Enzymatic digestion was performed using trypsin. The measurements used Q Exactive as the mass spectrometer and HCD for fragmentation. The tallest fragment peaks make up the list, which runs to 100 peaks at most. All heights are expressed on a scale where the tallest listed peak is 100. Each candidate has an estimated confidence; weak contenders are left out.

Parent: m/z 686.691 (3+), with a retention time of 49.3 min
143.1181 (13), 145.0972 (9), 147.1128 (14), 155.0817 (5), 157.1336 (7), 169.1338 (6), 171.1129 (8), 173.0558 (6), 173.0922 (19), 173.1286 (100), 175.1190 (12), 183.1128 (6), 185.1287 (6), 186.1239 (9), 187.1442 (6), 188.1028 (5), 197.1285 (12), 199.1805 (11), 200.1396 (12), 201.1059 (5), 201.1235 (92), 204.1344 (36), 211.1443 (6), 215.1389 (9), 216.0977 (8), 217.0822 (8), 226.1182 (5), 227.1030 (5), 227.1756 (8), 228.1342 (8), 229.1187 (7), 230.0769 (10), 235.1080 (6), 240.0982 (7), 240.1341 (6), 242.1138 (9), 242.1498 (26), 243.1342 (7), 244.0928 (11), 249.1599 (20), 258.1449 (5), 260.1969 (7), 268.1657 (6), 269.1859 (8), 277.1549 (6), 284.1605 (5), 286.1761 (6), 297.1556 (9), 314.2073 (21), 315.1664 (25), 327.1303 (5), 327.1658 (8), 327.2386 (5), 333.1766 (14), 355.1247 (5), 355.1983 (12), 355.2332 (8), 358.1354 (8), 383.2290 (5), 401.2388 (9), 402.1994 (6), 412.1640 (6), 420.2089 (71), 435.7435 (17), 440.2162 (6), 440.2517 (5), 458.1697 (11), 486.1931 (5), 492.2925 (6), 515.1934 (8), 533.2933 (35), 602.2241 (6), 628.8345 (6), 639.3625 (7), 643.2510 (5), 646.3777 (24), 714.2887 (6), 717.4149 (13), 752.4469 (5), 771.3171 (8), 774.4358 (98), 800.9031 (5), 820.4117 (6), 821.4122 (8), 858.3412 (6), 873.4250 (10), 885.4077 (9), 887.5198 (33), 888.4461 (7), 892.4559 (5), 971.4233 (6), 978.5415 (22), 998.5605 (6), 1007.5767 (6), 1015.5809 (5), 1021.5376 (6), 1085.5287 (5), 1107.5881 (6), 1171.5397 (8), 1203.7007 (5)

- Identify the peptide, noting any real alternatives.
  SLLSGPMGGDQQLGALISEGK [0.99]

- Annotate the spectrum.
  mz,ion
173.1286,a_2
774.4358,y_8
201.1235,b_2
420.2089,y_4
204.1344,y_2
533.2933,y_5
887.5198,y_9
242.1498,internal QL
315.1664,y_3-H2O
646.3777,y_6
314.2073,b_3
333.1766,y_3
147.1128,y_1
717.4149,y_7
143.1181,internal LG-CO
355.1983,internal LSGP
458.1697,internal PMGGD
199.1805,internal LL-CO
244.0928,internal DQ
230.0769,internal GGD
401.2388,b_4
242.1138,internal SGP
186.1239,y_2-H2O
1171.5397,b_12
355.2332,internal LGAL
358.1354,internal GGDQ
227.1756,internal LL
217.0822,internal SE
216.0977,internal DQ-CO
171.1129,internal LG
157.1336,internal AL-CO
173.0558,internal GD
185.1287,internal AL
998.5605,y_10-NH3
402.1994,y_4-H2O
183.1128,b_2-H2O
820.4117,y_17-H2O^2
155.0817,internal GP
258.1449,y_5-H2O^2
800.9031,y_16^2
440.2517,b_5-H2O
1015.5809,y_10
383.2290,b_4-H2O

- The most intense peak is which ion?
  m/z 173.1286: a_2, the first 2 residues (SL), charge 1+, minus CO.

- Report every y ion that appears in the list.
  y1, y2, y3, y4, y5, y6, y7, y8, y9, y10 and y16.

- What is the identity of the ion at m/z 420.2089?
  Ion y_4 is the peak at m/z 420.2089: the last 4 residues (SEGK), charge 1+.